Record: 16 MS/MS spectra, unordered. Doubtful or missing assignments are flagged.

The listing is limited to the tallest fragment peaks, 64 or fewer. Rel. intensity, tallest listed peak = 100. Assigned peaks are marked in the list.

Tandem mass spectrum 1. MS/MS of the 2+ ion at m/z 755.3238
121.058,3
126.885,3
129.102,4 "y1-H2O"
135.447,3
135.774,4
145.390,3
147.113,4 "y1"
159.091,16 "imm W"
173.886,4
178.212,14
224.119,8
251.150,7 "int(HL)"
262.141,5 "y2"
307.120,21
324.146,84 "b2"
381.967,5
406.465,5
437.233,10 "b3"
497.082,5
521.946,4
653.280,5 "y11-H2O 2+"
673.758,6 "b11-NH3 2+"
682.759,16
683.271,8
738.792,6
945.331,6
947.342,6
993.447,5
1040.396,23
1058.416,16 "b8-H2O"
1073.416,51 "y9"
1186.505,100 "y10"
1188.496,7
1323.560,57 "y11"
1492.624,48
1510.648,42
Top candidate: WHLNEDQMATDK, carrying a sodium ion in place of a proton (+21.982 Da) at an undetermined site 0.40 or none of these 0.60

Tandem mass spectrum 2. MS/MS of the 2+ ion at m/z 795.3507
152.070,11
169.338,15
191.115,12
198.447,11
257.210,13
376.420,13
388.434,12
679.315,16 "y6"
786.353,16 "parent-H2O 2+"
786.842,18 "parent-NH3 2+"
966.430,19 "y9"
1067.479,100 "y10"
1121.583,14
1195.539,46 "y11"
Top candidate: EAGHQTSAESW(+15.99)GTGR 0.35 or none of these 0.65

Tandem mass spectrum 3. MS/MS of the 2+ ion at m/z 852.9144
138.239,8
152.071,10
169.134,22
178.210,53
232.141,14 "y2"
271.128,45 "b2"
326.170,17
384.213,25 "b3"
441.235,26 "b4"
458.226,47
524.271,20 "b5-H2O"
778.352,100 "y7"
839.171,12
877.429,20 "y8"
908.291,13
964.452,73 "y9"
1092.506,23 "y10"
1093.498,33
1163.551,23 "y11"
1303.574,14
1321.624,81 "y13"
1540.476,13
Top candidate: (+27.99)-EILGTAQSVGC(+57.02)TVEGR 0.90
Mods: formylation on the N-terminus and carbamidomethylation on C11
Molecular formula: C69H117N21O27S
Mass error: -0.4 ppm
Intensity explained: 65%
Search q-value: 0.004

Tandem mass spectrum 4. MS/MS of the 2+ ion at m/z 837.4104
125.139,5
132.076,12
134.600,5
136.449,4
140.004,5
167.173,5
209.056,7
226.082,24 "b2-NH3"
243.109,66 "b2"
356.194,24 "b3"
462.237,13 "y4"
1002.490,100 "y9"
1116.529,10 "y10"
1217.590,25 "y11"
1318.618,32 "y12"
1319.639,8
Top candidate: NQLTTNPENTVFD(-18.01)AK 0.35 or none of these 0.65

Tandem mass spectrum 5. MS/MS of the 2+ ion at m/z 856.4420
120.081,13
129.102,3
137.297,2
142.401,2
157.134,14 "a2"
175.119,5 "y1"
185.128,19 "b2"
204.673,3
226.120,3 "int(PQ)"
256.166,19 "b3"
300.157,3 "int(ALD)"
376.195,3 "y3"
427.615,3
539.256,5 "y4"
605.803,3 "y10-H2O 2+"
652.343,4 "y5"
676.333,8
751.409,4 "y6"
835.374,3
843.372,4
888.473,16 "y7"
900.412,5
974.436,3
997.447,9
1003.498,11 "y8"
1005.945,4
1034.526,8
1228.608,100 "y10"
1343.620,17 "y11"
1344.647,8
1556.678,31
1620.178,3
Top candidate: AIALDPQN(+0.98)HVLYSNR 0.99
Mods: deamidation on N8
Molecular formula: C75H118N22O24
Mass error: +0.3 ppm
Intensity explained: 67%
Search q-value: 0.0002
From protein: Stress-induced-phosphoprotein 1 (LOC113497453, A0A7E5VWU5)

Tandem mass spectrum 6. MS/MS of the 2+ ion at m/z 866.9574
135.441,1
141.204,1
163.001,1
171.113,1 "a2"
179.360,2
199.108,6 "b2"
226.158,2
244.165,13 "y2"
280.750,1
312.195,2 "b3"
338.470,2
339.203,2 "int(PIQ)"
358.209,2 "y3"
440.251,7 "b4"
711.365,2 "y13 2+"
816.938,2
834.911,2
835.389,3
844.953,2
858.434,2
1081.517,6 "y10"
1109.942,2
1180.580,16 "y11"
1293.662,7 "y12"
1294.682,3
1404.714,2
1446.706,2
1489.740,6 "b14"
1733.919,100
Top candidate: TPIQIVGDDLTVTNPK with a sodium ion in place of a proton (+21.982 Da); the site is not settled 0.40 or none of these 0.60

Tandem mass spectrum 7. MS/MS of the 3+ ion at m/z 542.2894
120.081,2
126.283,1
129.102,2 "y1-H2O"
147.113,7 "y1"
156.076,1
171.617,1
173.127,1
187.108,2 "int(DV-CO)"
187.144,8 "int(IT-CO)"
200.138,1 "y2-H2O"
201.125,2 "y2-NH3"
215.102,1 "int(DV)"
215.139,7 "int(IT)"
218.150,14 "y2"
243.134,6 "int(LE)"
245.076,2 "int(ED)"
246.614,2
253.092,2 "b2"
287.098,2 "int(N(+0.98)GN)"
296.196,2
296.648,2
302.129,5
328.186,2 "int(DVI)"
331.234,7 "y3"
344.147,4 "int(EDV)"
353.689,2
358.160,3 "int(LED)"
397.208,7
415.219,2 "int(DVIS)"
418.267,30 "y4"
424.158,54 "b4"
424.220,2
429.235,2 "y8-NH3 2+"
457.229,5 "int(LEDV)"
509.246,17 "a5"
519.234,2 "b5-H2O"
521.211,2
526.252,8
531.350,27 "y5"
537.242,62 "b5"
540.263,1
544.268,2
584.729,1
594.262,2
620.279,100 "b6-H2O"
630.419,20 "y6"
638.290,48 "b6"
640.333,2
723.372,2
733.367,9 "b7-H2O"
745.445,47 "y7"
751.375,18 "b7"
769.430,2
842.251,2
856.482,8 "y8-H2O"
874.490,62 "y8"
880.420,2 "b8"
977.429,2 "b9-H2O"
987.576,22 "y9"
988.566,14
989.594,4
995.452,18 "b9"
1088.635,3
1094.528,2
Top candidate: HN(+0.98)GNITLEDVISIAK 0.95
Mods: deamidation on N2
Molecular formula: C70H117N19O25
Mass error: -0.3 ppm
Intensity explained: 89%
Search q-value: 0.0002

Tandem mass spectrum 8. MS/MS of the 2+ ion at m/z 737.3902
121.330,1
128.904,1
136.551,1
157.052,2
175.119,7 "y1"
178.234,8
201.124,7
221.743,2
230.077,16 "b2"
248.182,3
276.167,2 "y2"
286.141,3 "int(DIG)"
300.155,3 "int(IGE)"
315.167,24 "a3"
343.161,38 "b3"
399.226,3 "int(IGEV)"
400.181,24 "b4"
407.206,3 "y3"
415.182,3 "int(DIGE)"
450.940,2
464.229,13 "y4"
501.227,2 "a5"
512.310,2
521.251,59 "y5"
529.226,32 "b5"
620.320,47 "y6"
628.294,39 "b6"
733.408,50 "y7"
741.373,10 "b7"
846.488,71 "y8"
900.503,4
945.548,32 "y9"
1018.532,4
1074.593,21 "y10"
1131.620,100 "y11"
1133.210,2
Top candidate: (+43.01)-ADIGEVLLVGGMTR 0.90
Mods: carbamylation on the N-terminus
Molecular formula: C62H108N18O21S
Mass error: +0.1 ppm
Intensity explained: 94%
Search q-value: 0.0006
From protein: Heat shock 70 kDa protein cognate 5 (LOC113505692, A0A7E5WTY1)

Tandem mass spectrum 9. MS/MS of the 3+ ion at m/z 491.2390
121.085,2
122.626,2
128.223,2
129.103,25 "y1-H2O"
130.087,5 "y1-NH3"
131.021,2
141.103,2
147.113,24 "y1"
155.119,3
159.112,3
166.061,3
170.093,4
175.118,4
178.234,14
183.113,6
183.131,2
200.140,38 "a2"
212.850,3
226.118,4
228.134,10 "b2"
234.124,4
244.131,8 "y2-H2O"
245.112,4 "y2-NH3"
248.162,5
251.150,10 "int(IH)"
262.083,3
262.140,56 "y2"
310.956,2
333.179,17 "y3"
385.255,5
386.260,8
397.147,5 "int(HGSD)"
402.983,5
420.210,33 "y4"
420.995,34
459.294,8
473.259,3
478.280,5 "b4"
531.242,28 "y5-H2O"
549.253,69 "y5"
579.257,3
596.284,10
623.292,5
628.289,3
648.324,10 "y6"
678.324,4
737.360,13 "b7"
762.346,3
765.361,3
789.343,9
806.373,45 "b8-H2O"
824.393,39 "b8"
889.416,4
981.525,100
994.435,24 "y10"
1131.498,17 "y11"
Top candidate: NIIHGSDSVESAN(+0.98)K 0.99
Mods: deamidation on N13
Molecular formula: C60H98N18O25
Mass error: +0.1 ppm
Intensity explained: 64%
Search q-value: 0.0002
From protein: Nucleoside diphosphate kinase (LOC113492544, A0A7E5VC21)

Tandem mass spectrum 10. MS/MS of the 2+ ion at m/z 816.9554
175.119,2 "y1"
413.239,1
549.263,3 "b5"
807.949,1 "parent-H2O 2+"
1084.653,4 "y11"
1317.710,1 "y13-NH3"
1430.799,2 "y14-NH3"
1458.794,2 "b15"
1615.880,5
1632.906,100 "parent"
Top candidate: NALLDAASIAGLNVLR and a sodium ion in place of a proton (+21.982 Da), position not fixed by the fragments 0.40 or none of these 0.60

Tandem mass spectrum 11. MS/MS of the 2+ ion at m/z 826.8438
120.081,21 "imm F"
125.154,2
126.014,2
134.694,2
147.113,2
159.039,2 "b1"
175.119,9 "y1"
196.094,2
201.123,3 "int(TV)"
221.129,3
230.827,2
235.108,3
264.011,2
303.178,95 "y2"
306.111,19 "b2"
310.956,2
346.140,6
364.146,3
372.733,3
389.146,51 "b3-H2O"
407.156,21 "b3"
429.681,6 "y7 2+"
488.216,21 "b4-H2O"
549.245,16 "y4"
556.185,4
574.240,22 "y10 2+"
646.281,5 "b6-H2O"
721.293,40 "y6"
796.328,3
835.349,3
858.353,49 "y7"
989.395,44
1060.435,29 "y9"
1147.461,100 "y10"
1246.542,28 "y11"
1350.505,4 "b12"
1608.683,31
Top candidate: (+43.01)-DFTVSAMHGDMDQR 0.85 or none of these 0.15
Mods: carbamylation on the N-terminus
Molecular formula: C66H101N21O25S2
Mass error: +0.7 ppm
Intensity explained: 82%
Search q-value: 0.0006

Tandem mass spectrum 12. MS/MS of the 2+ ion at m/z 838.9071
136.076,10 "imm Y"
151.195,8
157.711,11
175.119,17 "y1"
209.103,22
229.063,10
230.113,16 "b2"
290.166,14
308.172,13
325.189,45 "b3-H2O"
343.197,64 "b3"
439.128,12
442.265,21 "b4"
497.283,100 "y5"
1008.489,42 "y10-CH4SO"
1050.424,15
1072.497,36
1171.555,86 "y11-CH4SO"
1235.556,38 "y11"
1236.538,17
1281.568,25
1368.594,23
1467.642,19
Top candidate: (+43.01)-VSLVYGQM(+15.99)NEPPGAR 0.35 or none of these 0.65

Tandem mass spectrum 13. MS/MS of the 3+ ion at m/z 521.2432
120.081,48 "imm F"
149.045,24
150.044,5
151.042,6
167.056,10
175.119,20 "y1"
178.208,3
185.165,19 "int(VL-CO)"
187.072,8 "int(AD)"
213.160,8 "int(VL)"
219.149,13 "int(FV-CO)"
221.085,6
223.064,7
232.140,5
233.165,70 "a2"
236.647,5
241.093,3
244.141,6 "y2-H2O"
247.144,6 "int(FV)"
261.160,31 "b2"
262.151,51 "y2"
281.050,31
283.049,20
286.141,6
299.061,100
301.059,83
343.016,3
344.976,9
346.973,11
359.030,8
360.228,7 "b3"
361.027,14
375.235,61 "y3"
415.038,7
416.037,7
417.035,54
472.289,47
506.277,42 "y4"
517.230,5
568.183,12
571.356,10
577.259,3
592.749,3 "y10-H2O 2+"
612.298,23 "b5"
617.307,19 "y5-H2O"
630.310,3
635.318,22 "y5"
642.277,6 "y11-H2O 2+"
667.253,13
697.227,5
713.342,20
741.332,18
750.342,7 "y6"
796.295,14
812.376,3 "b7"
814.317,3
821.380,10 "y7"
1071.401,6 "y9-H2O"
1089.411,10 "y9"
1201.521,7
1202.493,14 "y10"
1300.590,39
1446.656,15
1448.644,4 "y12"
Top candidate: LFVLDEADEMLSR + an aluminium ion in place of three protons (+23.958 Da) (site open) 0.90

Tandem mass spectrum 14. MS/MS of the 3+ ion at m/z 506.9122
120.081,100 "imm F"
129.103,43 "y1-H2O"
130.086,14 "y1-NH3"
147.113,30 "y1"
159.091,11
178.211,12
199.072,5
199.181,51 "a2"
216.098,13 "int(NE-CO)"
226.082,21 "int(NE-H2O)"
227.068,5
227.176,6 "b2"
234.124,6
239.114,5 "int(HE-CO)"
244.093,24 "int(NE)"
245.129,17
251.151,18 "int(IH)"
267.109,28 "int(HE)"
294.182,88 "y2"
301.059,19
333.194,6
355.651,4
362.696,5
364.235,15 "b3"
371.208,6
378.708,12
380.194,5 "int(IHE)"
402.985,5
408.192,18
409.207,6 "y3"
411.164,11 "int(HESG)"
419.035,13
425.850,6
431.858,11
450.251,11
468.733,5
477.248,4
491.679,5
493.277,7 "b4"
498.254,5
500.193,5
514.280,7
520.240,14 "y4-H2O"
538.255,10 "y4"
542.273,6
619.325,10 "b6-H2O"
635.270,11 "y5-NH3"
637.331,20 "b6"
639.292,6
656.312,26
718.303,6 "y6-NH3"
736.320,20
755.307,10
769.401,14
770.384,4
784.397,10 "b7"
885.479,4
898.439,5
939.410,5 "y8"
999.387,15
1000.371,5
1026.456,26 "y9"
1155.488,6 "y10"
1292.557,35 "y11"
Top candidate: IIHESGFT(-18.01)NEDFK 0.90
Mods: dehydration on T8
Molecular formula: C69H99N17O22
Mass error: -0.2 ppm
Intensity explained: 67%

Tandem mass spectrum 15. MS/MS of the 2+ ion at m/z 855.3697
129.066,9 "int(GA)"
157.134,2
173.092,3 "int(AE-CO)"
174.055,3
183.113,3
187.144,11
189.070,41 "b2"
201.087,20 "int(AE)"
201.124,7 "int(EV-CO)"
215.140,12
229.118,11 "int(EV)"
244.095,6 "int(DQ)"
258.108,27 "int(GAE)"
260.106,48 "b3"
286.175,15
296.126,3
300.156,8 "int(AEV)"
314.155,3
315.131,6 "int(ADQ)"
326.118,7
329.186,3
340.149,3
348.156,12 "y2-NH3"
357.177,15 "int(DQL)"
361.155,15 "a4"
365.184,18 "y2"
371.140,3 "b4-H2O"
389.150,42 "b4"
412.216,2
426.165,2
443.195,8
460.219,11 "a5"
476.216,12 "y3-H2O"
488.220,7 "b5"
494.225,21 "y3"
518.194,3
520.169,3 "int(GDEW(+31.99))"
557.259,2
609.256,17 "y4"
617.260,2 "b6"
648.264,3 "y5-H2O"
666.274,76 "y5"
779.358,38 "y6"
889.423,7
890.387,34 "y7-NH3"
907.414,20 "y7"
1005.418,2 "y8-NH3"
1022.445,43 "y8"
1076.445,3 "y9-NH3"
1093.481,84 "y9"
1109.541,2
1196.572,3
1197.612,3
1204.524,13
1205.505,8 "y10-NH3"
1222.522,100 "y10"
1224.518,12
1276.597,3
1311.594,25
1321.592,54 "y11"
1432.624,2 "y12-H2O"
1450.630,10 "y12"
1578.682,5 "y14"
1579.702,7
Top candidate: MGAEVEADQLGDEW(+31.99)K 0.90
Mods: dioxidation on W14
Molecular formula: C71H108N18O29S
Mass error: -0.1 ppm
Intensity explained: 84%
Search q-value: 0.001

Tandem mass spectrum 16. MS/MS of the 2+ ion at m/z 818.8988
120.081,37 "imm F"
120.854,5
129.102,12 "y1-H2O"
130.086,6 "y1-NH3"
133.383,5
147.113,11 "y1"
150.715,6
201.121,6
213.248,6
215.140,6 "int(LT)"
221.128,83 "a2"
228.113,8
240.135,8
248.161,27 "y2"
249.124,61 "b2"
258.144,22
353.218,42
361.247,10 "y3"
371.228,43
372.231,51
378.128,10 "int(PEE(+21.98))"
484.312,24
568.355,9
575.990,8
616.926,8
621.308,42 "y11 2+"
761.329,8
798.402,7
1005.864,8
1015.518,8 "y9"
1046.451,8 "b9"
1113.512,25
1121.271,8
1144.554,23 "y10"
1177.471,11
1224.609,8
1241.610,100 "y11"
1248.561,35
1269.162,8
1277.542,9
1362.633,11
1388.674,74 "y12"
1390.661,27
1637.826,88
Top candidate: TFFPEEVSSMVLTK with a sodium ion in place of a proton (+21.982 Da) (unlocalised) 0.90

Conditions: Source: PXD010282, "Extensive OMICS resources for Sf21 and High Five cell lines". The study's record names Spodoptera frugiperda and Trichoplusia ni. The proteins were cleaved with trypsin. Where isotope peaks gave a fragment's charge, it was converted to its singly charged m/z.